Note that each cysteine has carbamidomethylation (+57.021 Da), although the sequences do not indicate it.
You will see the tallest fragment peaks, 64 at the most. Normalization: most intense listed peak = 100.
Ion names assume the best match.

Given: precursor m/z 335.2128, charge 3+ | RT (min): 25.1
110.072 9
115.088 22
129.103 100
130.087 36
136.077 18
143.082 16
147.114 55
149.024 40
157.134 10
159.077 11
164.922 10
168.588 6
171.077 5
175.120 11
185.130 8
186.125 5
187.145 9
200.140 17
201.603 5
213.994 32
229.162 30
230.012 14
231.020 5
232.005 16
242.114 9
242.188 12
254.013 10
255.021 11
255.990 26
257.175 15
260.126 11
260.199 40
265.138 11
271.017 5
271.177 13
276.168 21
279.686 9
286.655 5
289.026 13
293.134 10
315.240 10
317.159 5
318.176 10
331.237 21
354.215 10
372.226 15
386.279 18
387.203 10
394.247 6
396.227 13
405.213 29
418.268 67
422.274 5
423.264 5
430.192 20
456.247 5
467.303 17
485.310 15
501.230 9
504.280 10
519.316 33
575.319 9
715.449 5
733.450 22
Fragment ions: 147.114 [y1 +K], 260.199 [y2 +L], 331.237 [y3 +A], 418.268 [y4 +S], 519.316 [y5 +T], 733.450 [y7 +TI], 143.082 [b1 +[Carbamyl]-V], 271.177 [b2 +K], 372.226 [b3 +T], 485.310 [b4 +I], 129.103 [y1-H2O], 130.087 [y1-NH3], 242.188 [y2-H2O], 422.274 [y8-H2O 2+], 354.215 [b3-H2O], 467.303 [b4-H2O], 115.088 [a1], 242.114 [internal TSA-H2O], 260.126 [internal TSA]
Best candidate: [Carbamyl]-VKTITSALK
Confidence: 0.99
PTMs: carbamylation on the N-terminus | Formula: C44H82N12O14 | Theoretical neutral mass: 1002.6073 Da | Precursor error: +9.2 ppm | Intensity explained: 48% | Bond coverage: 8 of 8 | Protein: Rho GTPase-activating protein 10 (ARHGAP10, A1A4S6) | Neutral mass: 1002.617 Da

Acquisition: The sample was sourced from Homo sapiens. Fragmentation | HCD.